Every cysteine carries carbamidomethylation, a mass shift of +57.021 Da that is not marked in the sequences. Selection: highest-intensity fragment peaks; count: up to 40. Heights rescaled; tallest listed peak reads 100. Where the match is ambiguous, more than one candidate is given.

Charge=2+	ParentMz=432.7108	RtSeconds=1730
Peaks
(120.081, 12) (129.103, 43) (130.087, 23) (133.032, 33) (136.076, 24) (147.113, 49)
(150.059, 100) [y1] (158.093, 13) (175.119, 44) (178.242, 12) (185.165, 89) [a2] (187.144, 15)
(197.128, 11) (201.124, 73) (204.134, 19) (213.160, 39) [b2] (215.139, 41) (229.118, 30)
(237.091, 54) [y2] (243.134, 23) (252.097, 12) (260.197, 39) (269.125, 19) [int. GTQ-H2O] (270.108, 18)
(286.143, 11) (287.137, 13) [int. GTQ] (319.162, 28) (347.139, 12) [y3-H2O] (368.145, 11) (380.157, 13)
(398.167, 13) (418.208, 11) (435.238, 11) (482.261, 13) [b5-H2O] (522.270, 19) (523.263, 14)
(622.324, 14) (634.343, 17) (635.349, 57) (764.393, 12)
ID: IVEGTQSM [0.35]
Neutral mass: 863.407 Da

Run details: Sample origin: Moorella thermoacetica ATCC 39073. Sample details: strain: ATCC 39073. The peptides come from proteins digested with trypsin. Mass spectrometer: Orbitrap Fusion Lumos. Fragmentation method: HCD.